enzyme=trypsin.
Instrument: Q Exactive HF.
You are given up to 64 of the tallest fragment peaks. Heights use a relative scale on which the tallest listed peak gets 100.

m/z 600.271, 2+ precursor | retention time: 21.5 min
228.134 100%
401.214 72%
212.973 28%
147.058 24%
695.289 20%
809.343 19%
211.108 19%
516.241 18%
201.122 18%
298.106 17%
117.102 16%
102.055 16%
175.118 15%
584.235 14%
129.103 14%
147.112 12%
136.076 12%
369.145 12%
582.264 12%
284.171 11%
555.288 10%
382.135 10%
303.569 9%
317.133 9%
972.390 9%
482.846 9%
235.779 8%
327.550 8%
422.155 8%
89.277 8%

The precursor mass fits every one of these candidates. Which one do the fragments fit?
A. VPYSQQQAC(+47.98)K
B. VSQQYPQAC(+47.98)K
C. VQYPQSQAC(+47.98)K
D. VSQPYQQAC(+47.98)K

C fits best. b and y ions matched: 3 for A, 3 for B, 6 for C and 3 for D.

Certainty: 90%
Labelled peaks: y1-H2O 129.103; Y immonium 136.076; y1 147.112; b2-NH3 211.108; b2 228.134; y2 298.106; y3 369.145; y5 584.235; y7 809.343